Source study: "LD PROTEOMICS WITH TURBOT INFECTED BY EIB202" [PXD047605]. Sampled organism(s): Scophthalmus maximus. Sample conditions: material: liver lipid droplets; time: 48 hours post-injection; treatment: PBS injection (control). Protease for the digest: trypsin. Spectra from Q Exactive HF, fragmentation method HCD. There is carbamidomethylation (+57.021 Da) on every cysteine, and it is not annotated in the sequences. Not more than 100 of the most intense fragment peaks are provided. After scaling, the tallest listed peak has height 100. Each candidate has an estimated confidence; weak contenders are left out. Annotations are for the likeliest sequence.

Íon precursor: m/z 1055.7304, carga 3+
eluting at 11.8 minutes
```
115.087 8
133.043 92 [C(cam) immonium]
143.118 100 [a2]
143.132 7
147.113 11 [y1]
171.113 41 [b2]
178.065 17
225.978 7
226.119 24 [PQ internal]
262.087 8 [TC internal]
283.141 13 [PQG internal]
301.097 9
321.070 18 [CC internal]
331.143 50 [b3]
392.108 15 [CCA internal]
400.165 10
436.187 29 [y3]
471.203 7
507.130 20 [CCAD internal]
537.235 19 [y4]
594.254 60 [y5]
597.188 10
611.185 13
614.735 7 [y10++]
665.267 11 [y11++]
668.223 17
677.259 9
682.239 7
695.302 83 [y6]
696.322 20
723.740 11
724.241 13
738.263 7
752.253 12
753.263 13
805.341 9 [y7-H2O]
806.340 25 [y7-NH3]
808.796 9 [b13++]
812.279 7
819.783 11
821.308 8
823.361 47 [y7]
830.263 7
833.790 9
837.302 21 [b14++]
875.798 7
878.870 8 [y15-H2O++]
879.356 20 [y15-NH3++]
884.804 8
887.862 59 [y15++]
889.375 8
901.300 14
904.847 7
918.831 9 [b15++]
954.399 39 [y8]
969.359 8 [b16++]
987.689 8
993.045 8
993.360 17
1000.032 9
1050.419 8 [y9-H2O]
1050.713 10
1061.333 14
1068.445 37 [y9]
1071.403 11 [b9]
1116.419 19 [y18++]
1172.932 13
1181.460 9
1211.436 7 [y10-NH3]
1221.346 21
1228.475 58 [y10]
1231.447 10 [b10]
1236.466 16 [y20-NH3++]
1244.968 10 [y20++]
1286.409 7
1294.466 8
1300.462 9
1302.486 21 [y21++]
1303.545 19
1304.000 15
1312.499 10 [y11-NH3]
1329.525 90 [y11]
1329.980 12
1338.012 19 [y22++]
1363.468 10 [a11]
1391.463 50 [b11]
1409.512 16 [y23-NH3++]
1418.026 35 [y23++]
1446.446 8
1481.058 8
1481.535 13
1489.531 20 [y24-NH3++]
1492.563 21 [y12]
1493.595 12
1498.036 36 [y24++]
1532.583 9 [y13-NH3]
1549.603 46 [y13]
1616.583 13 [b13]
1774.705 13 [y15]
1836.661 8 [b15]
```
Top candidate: AVCCADQEHCCPQGYTCNMQTGTCEK [0.99]
Molecular formula: C121H189N39O47S7
Calculated mass: 3164.1643 Da
Mass error: +1.6 ppm
Share of listed intensity explained: 74%
Bonds covered: 21 of 25
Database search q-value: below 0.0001
Precursor neutral mass: 3164.169 Da
Order not shown by the fragments: A1-V2, Q7-E8, P12-Q13, C24-E25